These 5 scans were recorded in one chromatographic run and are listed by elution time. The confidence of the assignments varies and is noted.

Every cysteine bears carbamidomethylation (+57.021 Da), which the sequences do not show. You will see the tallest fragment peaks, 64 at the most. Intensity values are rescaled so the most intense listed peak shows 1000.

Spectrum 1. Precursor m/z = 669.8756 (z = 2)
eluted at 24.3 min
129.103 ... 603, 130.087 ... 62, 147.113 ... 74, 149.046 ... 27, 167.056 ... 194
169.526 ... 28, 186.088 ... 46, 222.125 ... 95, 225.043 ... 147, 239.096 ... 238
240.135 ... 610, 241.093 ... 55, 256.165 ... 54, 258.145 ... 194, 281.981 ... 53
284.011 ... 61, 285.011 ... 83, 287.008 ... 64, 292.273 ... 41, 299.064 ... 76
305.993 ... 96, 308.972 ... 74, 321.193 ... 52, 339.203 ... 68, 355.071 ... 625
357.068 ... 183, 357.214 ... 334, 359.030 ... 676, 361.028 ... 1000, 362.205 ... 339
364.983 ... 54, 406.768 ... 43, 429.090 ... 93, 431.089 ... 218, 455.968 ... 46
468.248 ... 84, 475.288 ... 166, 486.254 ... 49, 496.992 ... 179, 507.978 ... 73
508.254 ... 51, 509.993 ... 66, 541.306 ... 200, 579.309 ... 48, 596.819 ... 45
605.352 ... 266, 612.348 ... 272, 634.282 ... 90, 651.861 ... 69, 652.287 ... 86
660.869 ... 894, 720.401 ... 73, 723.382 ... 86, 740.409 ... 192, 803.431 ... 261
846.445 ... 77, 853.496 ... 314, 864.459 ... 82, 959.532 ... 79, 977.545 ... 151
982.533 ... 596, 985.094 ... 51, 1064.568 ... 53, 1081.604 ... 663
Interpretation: EKVELQHISQK
Match confidence: 0.99
Bond coverage: 10 of 10
Organism: Homo sapiens
Order taken from the database: none
Fragment assignments: 147.113 -> y1 +K | 362.205 -> y3 +SQ | 475.288 -> y4 +I | 612.348 -> y5 +H | 740.409 -> y6 +Q | 853.496 -> y7 +L | 982.533 -> y8 +E | 1081.604 -> y9 +V | 541.306 -> y9 2+ | 605.352 -> y10 2+ +K | 258.145 -> b2 +EK | 357.214 -> b3 +V | 486.254 -> b4 +E | 864.459 -> b7 +LQH | 977.545 -> b8 +I | 1064.568 -> b9 +S | 596.819 -> b10 2+ +Q | 129.103 -> y1-H2O | 130.087 -> y1-NH3 | 723.382 -> y6-NH3 | 240.135 -> b2-H2O | 339.203 -> b3-H2O | 468.248 -> b4-H2O | 846.445 -> b7-H2O | 959.532 -> b8-H2O | 660.869 -> precursor-H2O 2+ | 508.254 -> int(ELQH)

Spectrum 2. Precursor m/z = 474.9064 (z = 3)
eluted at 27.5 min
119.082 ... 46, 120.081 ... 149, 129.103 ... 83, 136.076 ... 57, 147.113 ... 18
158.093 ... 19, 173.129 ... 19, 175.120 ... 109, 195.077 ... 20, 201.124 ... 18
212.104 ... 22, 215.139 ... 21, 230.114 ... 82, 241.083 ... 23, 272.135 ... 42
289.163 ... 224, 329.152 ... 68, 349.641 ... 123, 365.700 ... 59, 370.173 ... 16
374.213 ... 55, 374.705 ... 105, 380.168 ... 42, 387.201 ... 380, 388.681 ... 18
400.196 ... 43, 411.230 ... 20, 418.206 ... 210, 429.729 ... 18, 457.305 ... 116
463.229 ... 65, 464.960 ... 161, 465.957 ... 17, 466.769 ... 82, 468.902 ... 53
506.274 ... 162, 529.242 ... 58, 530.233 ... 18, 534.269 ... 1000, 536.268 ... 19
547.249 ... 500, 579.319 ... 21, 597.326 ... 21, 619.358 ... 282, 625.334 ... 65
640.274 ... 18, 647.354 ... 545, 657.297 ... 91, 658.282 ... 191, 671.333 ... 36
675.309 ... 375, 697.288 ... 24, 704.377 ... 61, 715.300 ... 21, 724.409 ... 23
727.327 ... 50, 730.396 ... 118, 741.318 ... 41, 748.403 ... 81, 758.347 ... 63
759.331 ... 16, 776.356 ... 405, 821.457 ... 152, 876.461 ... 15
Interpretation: RTEFITQEENR
Match confidence: 0.99
Bond coverage: 8 of 10
Organism: Homo sapiens
Order taken from the database: R1-E3
Fragment assignments: 175.120 -> y1 +R | 289.163 -> y2 +N | 418.206 -> y3 +E | 547.249 -> y4 +E | 675.309 -> y5 +Q | 776.356 -> y6 +T | 388.681 -> y6 2+ | 387.201 -> b3 +RTE | 534.269 -> b4 +F | 647.354 -> b5 +I | 748.403 -> b6 +T | 374.705 -> b6 2+ | 876.461 -> b7 +Q | 158.093 -> y1-NH3 | 272.135 -> y2-NH3 | 400.196 -> y3-H2O | 529.242 -> y4-H2O | 657.297 -> y5-H2O | 658.282 -> y5-NH3 | 329.152 -> y5-H2O 2+ | 758.347 -> y6-H2O | 759.331 -> y6-NH3 | 380.168 -> y6-NH3 2+ | 370.173 -> b3-NH3 | 730.396 -> b6-H2O | 365.700 -> b6-H2O 2+ | 429.729 -> b7-H2O 2+ | 506.274 -> a4 | 619.358 -> a5 | 468.902 -> precursor-H2O 3+ | 212.104 -> int(TQ-H2O) | 215.139 -> int(IT) | 230.114 -> int(TQ) | 120.081 -> F immonium

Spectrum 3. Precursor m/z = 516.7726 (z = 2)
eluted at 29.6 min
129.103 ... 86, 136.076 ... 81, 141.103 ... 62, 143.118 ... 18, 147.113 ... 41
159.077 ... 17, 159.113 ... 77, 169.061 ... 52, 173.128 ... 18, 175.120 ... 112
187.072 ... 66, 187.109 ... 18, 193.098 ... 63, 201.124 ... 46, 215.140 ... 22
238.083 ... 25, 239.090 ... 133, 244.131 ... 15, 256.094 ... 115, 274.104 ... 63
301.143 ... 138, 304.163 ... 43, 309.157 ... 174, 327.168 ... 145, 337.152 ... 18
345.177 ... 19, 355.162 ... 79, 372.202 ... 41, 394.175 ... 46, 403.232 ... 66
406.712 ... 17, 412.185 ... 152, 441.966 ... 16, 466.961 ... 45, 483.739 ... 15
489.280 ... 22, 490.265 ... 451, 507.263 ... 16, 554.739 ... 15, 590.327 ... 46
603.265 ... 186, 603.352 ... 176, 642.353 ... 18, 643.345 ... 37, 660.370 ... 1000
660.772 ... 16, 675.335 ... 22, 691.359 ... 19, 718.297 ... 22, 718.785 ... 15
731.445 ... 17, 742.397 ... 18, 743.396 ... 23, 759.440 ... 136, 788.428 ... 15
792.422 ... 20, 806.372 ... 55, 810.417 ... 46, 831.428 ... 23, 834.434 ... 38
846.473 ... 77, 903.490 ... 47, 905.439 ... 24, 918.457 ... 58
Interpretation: EGSVGLSVQ[+0.9840]R
Match confidence: 0.99
Bond coverage: 9 of 9
Organism: Homo sapiens
Order taken from the database: none
Fragment assignments: 175.120 -> y1 +R | 304.163 -> y2 +Q[+0.9840] | 403.232 -> y3 +V | 490.265 -> y4 +S | 603.352 -> y5 +L | 660.370 -> y6 +G | 759.440 -> y7 +V | 846.473 -> y8 +S | 903.490 -> y9 +G | 187.072 -> b2 +EG | 274.104 -> b3 +S | 643.345 -> y6-NH3 | 169.061 -> b2-H2O | 256.094 -> b3-H2O | 355.162 -> b4-H2O | 412.185 -> b5-H2O | 159.077 -> a2 | 159.113 -> int(SV-CO) | 173.128 -> int(LS-CO) | 187.109 -> int(SV) | 201.124 -> int(LS) | 244.131 -> int(GSV)

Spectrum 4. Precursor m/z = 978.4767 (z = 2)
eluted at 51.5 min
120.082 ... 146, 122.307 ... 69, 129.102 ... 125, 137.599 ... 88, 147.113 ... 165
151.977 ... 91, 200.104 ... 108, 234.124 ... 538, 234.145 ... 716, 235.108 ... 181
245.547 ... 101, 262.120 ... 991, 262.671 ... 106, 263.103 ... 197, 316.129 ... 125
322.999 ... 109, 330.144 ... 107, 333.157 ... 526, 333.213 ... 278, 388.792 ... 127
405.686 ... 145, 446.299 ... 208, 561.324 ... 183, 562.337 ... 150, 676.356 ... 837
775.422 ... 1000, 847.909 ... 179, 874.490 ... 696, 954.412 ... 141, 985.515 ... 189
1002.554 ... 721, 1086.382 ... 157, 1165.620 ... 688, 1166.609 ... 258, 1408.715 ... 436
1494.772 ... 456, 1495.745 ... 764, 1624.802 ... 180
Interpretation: NFAQSN[+0.9840]QYQVVDDIVSK
Match confidence: 0.75
Could also be: NFAQSNQ[+0.9840]YQVVDDIVSK, 0.20
Organism: Homo sapiens
Fragment assignments under the best match: 147.113 -> y1 +K | 234.145 -> y2 +S | 333.213 -> y3 +V | 446.299 -> y4 +I | 561.324 -> y5 +D | 676.356 -> y6 +D | 775.422 -> y7 +V | 874.490 -> y8 +V | 1002.554 -> y9 +Q | 1165.620 -> y10 +Y | 1408.715 -> y12 +N[+0.9840]Q | 1495.745 -> y13 +S | 847.909 -> y15 2+ +AQ | 262.120 -> b2 +NF | 333.157 -> b3 +A | 954.412 -> b8 | 129.102 -> y1-H2O | 985.515 -> y9-NH3 | 316.129 -> b3-NH3 | 234.124 -> a2 | 200.104 -> int(AQ) | 120.082 -> F immonium

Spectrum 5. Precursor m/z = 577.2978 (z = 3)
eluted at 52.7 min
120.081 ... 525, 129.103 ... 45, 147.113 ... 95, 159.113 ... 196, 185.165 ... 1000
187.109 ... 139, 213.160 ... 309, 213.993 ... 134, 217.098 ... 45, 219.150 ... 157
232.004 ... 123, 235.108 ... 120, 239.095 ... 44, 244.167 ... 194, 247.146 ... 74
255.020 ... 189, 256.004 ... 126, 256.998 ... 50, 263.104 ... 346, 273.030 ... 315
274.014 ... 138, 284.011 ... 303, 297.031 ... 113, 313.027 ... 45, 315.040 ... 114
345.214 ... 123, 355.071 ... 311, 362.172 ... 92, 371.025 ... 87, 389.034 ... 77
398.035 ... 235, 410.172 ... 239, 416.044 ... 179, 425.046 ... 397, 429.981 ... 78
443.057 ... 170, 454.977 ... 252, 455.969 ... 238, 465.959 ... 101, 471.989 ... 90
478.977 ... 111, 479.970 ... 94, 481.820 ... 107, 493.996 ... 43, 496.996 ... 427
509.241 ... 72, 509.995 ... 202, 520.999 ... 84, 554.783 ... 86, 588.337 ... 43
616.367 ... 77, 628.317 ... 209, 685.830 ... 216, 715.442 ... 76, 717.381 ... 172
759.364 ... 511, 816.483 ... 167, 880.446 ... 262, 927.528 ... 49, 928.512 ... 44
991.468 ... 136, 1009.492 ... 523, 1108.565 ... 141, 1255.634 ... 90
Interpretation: LVFDFVEYEKDTPK
Match confidence: 0.99
Bond coverage: 11 of 13
Organism: Homo sapiens
Order taken from the database: L1-V2, K10-D11
Fragment assignments: 147.113 -> y1 +K | 244.167 -> y2 +P | 345.214 -> y3 +T | 588.337 -> y5 +KD | 717.381 -> y6 +E | 880.446 -> y7 +Y | 1009.492 -> y8 +E | 1108.565 -> y9 +V | 554.783 -> y9 2+ | 1255.634 -> y10 +F | 628.317 -> y10 2+ | 685.830 -> y11 2+ +D | 759.364 -> y12 2+ +F | 213.160 -> b2 +LV | 129.103 -> y1-H2O | 991.468 -> y8-H2O | 185.165 -> a2 | 219.150 -> int(VF-CO) | 235.108 -> int(FD-CO) | 247.146 -> int(VF) | 263.104 -> int(FD) | 362.172 -> int(VFD) | 410.172 -> int(FDF) | 509.241 -> int(VFDF) | 120.081 -> F immonium

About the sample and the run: The sample was taken from Homo sapiens. Digestion protease: trypsin. For these spectra the fragmentation method was HCD.